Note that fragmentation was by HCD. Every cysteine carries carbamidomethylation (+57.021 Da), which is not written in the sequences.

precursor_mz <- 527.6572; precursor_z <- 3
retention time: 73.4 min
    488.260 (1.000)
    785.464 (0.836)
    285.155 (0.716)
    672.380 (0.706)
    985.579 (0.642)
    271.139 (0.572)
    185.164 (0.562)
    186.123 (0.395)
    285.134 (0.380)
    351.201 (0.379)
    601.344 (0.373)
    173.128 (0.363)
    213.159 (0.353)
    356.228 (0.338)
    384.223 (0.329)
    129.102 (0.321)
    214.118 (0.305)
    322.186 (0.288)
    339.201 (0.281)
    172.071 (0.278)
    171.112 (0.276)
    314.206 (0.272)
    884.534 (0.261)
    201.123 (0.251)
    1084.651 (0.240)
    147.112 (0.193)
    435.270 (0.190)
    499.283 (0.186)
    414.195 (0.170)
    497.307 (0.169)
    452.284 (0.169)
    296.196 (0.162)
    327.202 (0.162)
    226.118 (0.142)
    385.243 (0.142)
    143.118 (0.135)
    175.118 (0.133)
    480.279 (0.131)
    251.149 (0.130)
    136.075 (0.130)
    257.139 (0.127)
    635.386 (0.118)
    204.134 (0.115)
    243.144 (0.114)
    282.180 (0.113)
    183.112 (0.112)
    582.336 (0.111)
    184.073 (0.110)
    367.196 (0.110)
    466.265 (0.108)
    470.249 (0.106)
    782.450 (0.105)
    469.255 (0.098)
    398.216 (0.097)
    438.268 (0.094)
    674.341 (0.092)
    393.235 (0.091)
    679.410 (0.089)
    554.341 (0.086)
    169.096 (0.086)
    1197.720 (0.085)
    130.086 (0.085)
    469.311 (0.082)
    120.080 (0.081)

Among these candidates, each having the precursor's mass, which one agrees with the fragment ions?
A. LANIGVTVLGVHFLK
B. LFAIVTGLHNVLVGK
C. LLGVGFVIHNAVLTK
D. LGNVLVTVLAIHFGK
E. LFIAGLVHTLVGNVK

The peptide is LGNVLVTVLAIHFGK (D).

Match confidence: near certain
Peak annotations:
imm(F): 120.080
y1-H2O: 129.102
y1-NH3: 130.086
a2: 143.118
y1: 147.112
b2: 171.112
internal GN: 172.071
internal VT-CO: 173.128
internal VT-H2O: 183.112
internal VL-CO: 185.164
y2-H2O: 186.123
internal VT: 201.123
y2: 204.134
internal VL: 213.159
internal NV: 214.118
internal IH: 251.149
internal HF-CO: 257.139
internal GNV: 271.139
internal HF: 285.134
b3: 285.155
internal LVT-H2O: 296.196
internal LVT: 314.206
internal AIH: 322.186
internal NVL: 327.202
y3: 351.201
a4: 356.228
b4-NH3: 367.196
b4: 384.223
internal TVLA: 385.243
y7²⁺: 393.235
internal IHF: 398.216
internal LAIH: 435.270
internal AIHF: 469.255
a5: 469.311
y4-H2O: 470.249
b5-NH3: 480.279
y4: 488.260
b5: 497.307
y5: 601.344
y6: 672.380
b7-H2O: 679.410
y7: 785.464
y8: 884.534
y9: 985.579
y10: 1084.651